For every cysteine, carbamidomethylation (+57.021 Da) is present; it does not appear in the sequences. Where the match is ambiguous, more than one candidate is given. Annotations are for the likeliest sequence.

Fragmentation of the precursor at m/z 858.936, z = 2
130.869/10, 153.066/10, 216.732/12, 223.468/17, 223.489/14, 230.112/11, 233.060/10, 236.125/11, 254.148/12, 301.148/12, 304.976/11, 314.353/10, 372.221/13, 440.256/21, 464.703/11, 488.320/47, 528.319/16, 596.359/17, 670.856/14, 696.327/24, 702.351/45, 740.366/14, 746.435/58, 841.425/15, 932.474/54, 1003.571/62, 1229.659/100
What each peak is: 372.221 -> y3 +PQK; 528.319 -> y4 +R; 1003.571 -> y8; 1229.659 -> y10 +PE; 670.856 -> y11-NH3++
Candidates, best first:
* GGGSTQPEPQHLRPQK (90%)
Calculated mass: 1715.8703 Da | Backbone bonds with an ion: 4 of 15 | From protein: Kinesin-like protein KIF1C (Kif1c, O35071) | Protein's organism: Mus musculus | Residues whose order the peaks leave open: G1-Q6, P7-E8, P9-L12, P14-K16

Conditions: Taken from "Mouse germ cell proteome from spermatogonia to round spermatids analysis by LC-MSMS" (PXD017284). The sample comes from Mus musculus. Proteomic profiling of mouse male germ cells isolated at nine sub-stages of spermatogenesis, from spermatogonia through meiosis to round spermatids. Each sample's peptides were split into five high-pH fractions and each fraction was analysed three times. Recorded for this sample: material: male germ cells; fraction: fraction 2. The peptides come from proteins digested with trypsin. The mass spectrometer used was Q Exactive HF, with HCD as the fragmentation method.